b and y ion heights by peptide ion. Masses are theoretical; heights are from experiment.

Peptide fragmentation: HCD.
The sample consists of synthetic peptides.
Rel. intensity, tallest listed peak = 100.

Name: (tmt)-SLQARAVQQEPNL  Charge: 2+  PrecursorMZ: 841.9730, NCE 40
132.102: 3 y1
246.145: 57 y2
317.202: 70 b1
343.198: 94 y3
428.764: 8 b6^2
430.286: 43 b2
478.298: 17 b7^2
542.327: 63 b8^2
558.345: 73 b3
606.357: 80 b9^2
629.382: 34 b4
670.878: 100 b10^2
719.404: 21 b11^2
776.426: 25 b12^2
856.520: 9 b6
955.589: 19 b7
1054.564: 8 y9
1083.647: 38 b8
1125.601: 8 y10
1211.706: 16 b9
1253.660: 13 y11
1340.748: 30 b10
1366.744: 11 y12

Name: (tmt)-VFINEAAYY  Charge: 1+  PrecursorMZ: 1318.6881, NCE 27
329.239: 14 b1
476.307: 20 b2
589.391: 30 b3
703.434: 19 b4
832.477: 51 b5
903.514: 68 b6
974.551: 100 b7
990.457: 2 y8
1137.614: 72 b8

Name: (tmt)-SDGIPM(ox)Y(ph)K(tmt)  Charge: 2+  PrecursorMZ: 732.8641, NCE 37
317.202: 16 b1
376.276: 17 y1
432.229: 77 b2
489.251: 55 b3
602.335: 100 b4
619.305: 11 y2
699.387: 3 b5
766.341: 1 y3
863.394: 21 y4
1033.499: 4 y6

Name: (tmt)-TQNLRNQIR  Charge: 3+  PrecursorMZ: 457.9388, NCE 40
175.119: 100 y1
288.203: 12 y2
331.218: 16 b1
400.248: 3 y6^2
416.262: 6 y3
421.756: 10 b5^2
457.270: 12 y7^2
459.276: 23 b2
478.777: 19 b6^2
521.299: 6 y8^2
530.305: 26 y4
542.807: 14 b7^2
573.319: 31 b3
686.406: 6 y5

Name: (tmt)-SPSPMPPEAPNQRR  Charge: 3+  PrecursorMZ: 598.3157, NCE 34
175.119: 28 y1
230.143: 2 y3^2
317.202: 30 b1
331.220: 2 y2
335.691: 13 y5^2
371.209: 100 y6^2
435.731: 2 y7^2
484.257: 7 y8^2
501.287: 40 b3
532.783: 68 y9^2
573.322: 2 y4
646.830: 11 y11^2
670.374: 12 y5
690.346: 2 y12^2
729.380: 78 b5
738.872: 46 y13^2
741.411: 6 y6
809.914: 13 b13^2
870.454: 2 y7
967.507: 12 y8
1052.528: 16 b8
1064.560: 9 y9
1123.566: 2 b9

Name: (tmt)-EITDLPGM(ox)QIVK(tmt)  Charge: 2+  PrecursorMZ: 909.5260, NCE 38
359.213: 62 b1
376.276: 59 y1
472.297: 24 b2
475.344: 30 y2
509.302: 2 y7^2
573.345: 10 b3
588.428: 10 y3
688.371: 100 b4
716.487: 6 y4
801.456: 34 b5
898.508: 2 b6
955.530: 4 b7
1017.596: 5 y7
1130.681: 1 y8

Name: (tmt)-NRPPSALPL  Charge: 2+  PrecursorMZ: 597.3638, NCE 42
229.155: 100 y2
342.239: 2 y3
344.213: 6 b1
347.714: 1 b4^2
391.230: 15 b5^2
426.748: 33 b6^2
483.290: 37 b7^2
500.314: 15 b2
531.817: 3 b8^2
597.361: 23 y6
694.413: 4 y7
781.452: 7 b5
850.515: 1 y8
852.489: 18 b6
965.573: 8 b7

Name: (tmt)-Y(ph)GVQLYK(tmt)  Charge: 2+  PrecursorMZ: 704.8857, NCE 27
376.276: 100 y1
473.200: 41 b1
530.221: 17 b2
539.339: 76 y2
629.290: 50 b3
652.423: 42 y3
757.348: 51 b4
780.482: 37 y4
870.432: 48 b5
879.550: 9 y5
936.572: 27 y6
1033.496: 30 b6

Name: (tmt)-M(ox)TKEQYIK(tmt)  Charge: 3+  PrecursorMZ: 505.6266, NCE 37
245.184: 2 y2^2
368.199: 6 b4^2
376.276: 100 y1
377.206: 7 b1
432.228: 3 b5^2
478.253: 11 b2
489.360: 75 y2
513.760: 2 b6^2
519.313: 7 y6^2
569.837: 2 y7^2
606.348: 5 b3
652.423: 46 y3
735.391: 4 b4
780.482: 9 y4
909.524: 3 y5